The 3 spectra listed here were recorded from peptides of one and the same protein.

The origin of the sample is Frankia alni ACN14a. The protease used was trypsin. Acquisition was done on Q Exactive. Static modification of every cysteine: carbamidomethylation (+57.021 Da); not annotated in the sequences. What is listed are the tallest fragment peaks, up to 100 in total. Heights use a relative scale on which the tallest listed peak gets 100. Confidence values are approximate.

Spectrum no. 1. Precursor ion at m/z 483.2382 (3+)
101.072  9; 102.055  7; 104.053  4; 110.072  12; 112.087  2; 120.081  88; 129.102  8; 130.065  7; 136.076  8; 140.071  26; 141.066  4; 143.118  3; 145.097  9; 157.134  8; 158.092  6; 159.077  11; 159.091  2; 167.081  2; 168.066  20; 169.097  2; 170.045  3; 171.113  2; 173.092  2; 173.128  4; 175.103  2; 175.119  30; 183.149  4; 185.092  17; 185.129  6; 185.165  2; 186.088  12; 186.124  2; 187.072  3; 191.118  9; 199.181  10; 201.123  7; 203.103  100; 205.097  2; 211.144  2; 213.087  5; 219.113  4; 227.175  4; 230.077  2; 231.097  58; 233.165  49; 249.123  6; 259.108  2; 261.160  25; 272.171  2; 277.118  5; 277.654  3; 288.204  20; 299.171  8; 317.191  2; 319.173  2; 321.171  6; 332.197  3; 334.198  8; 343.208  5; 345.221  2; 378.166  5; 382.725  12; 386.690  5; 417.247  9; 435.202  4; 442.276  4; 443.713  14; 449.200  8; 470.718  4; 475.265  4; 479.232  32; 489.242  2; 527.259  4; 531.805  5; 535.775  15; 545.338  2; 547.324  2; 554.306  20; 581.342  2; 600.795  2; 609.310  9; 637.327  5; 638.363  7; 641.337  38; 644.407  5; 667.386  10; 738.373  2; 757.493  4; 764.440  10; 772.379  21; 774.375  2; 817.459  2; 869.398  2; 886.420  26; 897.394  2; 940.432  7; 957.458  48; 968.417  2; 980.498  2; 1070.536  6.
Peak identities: 175.12 y1; 288.20 y2; 417.25 y3; 554.31 y4; 277.65 y4²⁺; 641.34 y5; 321.17 y5²⁺; 772.38 y6; 386.69 y6²⁺; 886.42 y7; 443.71 y7²⁺; 957.46 y8; 479.23 y8²⁺; 1070.54 y9; 535.78 y9²⁺; 609.31 y10²⁺; 231.10 b2; 378.17 b3; 158.09 y1-NH3; 869.40 y7-NH3; 435.20 y7-NH3²⁺; 940.43 y8-NH3; 470.72 y8-NH3²⁺; 527.26 y9-NH3²⁺; 600.80 y10-NH3²⁺; 213.09 b2-H2O; 203.10 a2; 157.13 internal LA-CO; 185.13 internal LA; 186.09 internal AN; 233.17 internal FL-CO; 249.12 internal EF-CO; 259.11 internal EF-H2O; 261.16 internal FL; 277.12 internal EF; 299.17 internal LAN; 332.20 internal FLA; 102.06 immonium E; 104.05 immonium M; 110.07 immonium H; 112.09 immonium R-NH3; 120.08 immonium F
Call: TEFLANMSHELR (99%)
Likely co-fragmented peptide: ILETVQPPQVAPR (3+, m/z 483.28): 227.18 b2; 272.17 y2; 343.21 y3; 442.28 y4; 667.39 y6; 764.44 y7

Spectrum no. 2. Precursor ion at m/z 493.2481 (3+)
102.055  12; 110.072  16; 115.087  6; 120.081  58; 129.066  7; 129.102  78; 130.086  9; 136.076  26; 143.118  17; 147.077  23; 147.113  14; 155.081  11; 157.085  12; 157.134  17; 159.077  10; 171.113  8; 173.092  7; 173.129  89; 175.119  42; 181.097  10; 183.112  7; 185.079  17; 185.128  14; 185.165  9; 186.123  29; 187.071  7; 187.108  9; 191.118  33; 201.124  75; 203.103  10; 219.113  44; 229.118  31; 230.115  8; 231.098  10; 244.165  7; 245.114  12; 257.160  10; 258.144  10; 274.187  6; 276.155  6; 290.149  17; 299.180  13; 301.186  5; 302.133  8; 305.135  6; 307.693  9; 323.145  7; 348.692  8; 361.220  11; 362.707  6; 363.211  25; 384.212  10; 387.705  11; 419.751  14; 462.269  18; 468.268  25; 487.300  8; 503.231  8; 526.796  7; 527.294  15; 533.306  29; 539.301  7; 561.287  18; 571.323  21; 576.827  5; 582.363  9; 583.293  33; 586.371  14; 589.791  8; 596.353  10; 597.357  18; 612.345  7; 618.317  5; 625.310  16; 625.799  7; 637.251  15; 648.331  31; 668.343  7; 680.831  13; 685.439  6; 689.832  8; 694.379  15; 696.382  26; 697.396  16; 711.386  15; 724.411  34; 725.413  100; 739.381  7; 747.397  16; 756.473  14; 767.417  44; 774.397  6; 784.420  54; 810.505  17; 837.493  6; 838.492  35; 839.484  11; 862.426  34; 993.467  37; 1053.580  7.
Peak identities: 175.12 y1; 274.19 y2; 361.22 y3; 462.27 y4; 533.31 y5; 648.33 y6; 747.40 y7; 862.43 y8; 993.47 y9; 561.29 y10²⁺; 589.79 y11²⁺; 625.31 y12²⁺; 689.83 y13²⁺; 229.12 b2; 257.16 y2-NH3; 680.83 y13-H2O²⁺; 201.12 a2; 102.06 immonium E
Call: VEAGKMDVDATSVR (99%)

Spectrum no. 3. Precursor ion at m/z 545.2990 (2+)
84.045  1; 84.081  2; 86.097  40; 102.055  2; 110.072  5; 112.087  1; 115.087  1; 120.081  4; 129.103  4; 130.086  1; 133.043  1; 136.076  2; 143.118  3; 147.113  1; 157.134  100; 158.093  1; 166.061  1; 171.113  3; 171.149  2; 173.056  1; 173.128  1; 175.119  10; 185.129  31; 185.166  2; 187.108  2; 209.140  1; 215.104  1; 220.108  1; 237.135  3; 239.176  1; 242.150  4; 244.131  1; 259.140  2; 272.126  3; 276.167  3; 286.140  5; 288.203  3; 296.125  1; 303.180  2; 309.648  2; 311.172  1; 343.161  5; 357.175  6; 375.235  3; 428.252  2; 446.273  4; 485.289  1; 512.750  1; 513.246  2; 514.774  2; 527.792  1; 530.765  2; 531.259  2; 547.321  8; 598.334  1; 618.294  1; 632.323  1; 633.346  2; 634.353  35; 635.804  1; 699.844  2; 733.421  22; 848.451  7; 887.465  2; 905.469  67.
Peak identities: 175.12 y1; 276.17 y2; 375.24 y3; 446.27 y4; 547.32 y5; 634.35 y6; 733.42 y7; 848.45 y8; 905.47 y9; 185.13 b2; 242.15 b3; 357.18 b4; 158.09 y1-NH3; 259.14 y2-NH3; 887.47 y9-H2O; 157.13 a2; 143.12 internal IG-CO; 171.11 internal IG; 173.06 internal GD; 187.11 internal VS; 215.10 internal DV; 272.13 internal GDV; 286.14 internal IGD; 86.10 immonium L/I; 112.09 immonium R-NH3
Call: AIGDVSTAVTR (99%)

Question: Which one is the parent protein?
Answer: Circadian input-output histidine kinase CikA (FRAAL6414, Q0RBZ3).

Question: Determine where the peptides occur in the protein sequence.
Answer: AIGDVSTAVTR (549-559), TEFLANMSHELR (825-836), VEAGKMDVDATSVR (888-901).

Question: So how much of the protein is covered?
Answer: Residues covered: 37; residues in the protein: 1371; coverage: 3%.